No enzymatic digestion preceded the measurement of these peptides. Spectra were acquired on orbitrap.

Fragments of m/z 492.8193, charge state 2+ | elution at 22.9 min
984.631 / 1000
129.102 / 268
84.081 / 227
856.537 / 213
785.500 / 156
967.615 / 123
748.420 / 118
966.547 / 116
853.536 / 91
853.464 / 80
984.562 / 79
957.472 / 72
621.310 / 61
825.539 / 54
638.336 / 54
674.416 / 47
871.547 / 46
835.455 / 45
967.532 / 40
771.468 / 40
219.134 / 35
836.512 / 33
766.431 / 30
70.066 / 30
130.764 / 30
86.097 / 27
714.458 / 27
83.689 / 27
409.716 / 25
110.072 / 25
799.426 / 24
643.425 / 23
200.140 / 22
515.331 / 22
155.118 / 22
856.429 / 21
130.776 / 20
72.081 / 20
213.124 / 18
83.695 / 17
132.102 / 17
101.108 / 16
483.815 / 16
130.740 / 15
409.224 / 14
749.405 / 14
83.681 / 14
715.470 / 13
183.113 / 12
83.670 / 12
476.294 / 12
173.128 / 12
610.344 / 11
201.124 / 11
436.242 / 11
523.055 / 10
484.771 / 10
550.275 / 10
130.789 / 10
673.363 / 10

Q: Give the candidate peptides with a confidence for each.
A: KAAAKRQVL
Est. probability: 99%
Lower-ranked matches: none

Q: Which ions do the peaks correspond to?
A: 72.081 immonium V; 84.081 immonium K-NH3; 86.097 immonium L/I; 101.108 a_1; 132.102 y_1; 183.113 b_2-NH3; 200.140 b_2; 483.815 p-H2O++; 515.331 y_4; 643.425 y_5; 714.458 y_6; 785.500 y_7; 825.539 a_8; 836.512 b_8-NH3; 853.536 b_8; 856.537 y_8; 984.631 p

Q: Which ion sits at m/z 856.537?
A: m/z 856.537 is identified as y_8, representing the last 8 residues (AAAKRQVL), charge 1+.

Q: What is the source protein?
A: Trafficking protein particle complex subunit 12 (TRAPPC12, Q8WVT3), residues 364 to 372.

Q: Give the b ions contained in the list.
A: b2 and b8.